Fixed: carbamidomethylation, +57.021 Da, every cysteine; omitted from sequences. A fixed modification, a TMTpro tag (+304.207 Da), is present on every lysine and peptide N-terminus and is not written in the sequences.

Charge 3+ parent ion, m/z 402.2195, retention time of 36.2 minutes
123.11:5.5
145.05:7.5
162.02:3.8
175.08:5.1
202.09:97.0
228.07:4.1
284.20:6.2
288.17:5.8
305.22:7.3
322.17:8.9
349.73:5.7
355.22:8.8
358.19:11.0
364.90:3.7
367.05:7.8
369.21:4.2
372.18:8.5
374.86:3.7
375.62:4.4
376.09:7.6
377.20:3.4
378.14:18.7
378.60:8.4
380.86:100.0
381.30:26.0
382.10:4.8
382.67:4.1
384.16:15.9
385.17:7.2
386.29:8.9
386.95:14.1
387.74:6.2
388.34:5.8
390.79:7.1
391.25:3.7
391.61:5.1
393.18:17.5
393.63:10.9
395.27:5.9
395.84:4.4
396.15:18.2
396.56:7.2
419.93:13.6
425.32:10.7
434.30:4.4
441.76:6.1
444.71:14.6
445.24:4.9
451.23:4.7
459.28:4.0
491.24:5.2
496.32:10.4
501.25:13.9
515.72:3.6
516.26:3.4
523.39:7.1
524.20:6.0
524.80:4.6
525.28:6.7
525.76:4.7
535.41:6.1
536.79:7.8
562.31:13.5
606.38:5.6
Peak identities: {"y1": 175.08, "y2": 288.17, "y3": 425.32, "y4": 496.32, "y5^2": 322.17, "y7^2": 386.29, "b1": 434.30, "b2": 491.24, "b3": 562.31, "b4^2": 355.22}
Best hit: EGAM(+15.99)AHLR
Match confidence: probable
Alternative assignments: none in contention
Chemical formula: C44[13C]7H86N14[15N]2O15S
Bond coverage: 7 of 7
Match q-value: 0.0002
Taxon: Streptomyces formicae
Neutral mass: 1203.637 Da

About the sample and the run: The origin of the sample is Streptomyces formicae. Sample details: material: whole-cell biomass; medium: SFM agar; time: 5 days growth. Proteins were cut into peptides with trypsin. Tandem mass spectra were obtained on Orbitrap Eclipse by means of CID fragmentation. MS2 resolution: low (0.5 m/z tolerance).